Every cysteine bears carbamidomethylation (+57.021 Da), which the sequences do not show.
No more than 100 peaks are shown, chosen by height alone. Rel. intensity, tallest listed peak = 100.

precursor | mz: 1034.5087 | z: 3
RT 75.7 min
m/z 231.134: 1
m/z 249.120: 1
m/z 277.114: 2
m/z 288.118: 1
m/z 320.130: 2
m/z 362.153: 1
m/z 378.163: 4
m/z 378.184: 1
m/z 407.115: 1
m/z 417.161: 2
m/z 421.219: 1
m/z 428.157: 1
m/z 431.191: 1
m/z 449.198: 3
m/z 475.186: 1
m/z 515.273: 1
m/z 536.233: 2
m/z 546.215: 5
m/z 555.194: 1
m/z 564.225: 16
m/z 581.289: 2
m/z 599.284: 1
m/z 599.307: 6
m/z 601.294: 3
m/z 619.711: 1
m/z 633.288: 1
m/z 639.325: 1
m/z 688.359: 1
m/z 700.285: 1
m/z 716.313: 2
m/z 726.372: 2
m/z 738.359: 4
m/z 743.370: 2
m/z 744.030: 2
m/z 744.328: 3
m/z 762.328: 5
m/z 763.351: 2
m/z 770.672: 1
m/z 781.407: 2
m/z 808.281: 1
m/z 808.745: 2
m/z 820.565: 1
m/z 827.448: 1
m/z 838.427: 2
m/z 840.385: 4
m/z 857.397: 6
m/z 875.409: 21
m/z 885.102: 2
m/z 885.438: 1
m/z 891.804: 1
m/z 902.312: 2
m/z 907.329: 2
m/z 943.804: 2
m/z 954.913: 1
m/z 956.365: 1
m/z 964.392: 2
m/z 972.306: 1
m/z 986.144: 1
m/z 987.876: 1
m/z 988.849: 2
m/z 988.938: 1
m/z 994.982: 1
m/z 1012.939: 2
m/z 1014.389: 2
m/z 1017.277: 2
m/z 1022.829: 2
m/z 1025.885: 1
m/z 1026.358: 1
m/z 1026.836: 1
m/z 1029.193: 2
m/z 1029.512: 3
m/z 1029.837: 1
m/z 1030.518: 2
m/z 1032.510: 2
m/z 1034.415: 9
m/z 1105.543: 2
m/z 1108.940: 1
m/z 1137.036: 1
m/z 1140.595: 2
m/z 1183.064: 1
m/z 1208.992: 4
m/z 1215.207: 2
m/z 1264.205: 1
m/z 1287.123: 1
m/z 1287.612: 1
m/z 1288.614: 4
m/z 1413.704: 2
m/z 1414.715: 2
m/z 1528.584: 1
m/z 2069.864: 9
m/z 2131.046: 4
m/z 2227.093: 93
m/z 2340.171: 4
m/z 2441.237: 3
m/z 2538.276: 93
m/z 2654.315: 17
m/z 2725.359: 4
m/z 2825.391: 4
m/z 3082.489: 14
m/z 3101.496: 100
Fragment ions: y(5) at 601.294, y(6) +H at 738.359, y(21) at 2227.093, y(22) +L at 2340.171, y(23) +T at 2441.237, y(24) +P at 2538.276, y(27) +TAD at 2825.391, b(2) +FE at 277.114, b(3) +T at 378.163, b(4) +A at 449.198, b(5) +D at 564.225, b(7) +PT at 762.328, b(8) +L at 875.409, y(21)-NH3++ at 1105.543, b(4)-H2O at 431.191, b(5)-H2O at 546.215, b(8)-H2O at 857.397, a(2) at 249.120, a(5) at 536.233, parent at 3101.496, int TAD at 288.118, int ETAD at 417.161, int SYHS at 475.186
ID: FETADPTLPAASQASLTLEAVSYHSPNQR
Match confidence: very likely
Mods: none
Chemical formula: C135H209N37O47
Theoretical neutral mass: 3100.5102 Da
Error: -1.9 ppm
Bond coverage: 9 of 28
Protein: Complement component 5 (c5, A0A8C9XJE4)
Protein positions: 445-473
Neutral mass: 3100.504 Da
Order not shown by the fragments: F1-E2, P9-Y23, S25-R29

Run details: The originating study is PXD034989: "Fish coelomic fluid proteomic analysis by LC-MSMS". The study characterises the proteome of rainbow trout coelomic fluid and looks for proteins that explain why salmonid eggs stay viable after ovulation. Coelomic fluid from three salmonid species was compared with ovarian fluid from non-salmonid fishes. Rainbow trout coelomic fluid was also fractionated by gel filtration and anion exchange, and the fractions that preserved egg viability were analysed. The proteins underwent trypsin digestion. MS used: timsTOF Pro.